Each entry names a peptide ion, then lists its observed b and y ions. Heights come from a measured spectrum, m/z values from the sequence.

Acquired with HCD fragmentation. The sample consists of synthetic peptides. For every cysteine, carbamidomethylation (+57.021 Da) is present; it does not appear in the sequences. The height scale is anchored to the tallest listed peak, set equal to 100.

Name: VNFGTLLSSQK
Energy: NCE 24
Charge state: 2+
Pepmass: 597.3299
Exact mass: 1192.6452
1. (147.1128 6) [y1]
2. (214.1186 85) [b2]
3. (361.1870 15) [b3]
4. (362.2034 9) [y3]
5. (418.2085 3) [b4]
6. (449.2354 29) [y4]
7. (490.7742 15) [y9^2]
8. (519.2562 3) [b5]
9. (547.7957 12) [y10^2]
10. (562.3195 21) [y5]
11. (632.3402 3) [b6]
12. (675.4036 23) [y6]
13. (745.4243 3) [b7]
14. (776.4512 17) [y7]
15. (833.4727 63) [y8]
16. (980.5411 100) [y9]
17. (1047.5470 1) [b10]
18. (1094.5841 15) [y10]

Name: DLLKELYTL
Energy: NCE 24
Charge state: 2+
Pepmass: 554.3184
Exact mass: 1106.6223
1. (132.1019 100) [y1]
2. (229.1183 69) [b2]
3. (233.1496 57) [y2]
4. (342.2024 9) [b3]
5. (396.2129 12) [y3]
6. (438.2473 7) [b7^2]
7. (712.4240 26) [b6]
8. (766.4345 17) [y6]
9. (875.4873 57) [b7]
10. (976.5350 47) [b8]

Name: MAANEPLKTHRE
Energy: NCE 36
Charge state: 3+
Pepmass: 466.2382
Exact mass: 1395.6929
1. (148.0604 1) [y1]
2. (203.0849 17) [b2]
3. (221.1139 1) [y3^2]
4. (271.6377 1) [y4^2]
5. (274.1220 2) [b3]
6. (304.1616 10) [y2]
7. (335.6852 5) [y5^2]
8. (388.1649 1) [b4]
9. (392.2272 5) [y6^2]
10. (440.7536 48) [y7^2]
11. (441.2205 11) [y3]
12. (505.2749 3) [y8^2]
13. (517.2075 1) [b5]
14. (542.2681 56) [y4]
15. (562.2964 11) [y9^2]
16. (597.8149 24) [y10^2]
17. (625.3271 3) [b11^2]
18. (633.3335 22) [y11^2]
19. (670.3631 40) [y5]
20. (783.4471 21) [y6]
21. (880.4999 100) [y7]
22. (1009.5425 9) [y8]
23. (1123.5854 4) [y9]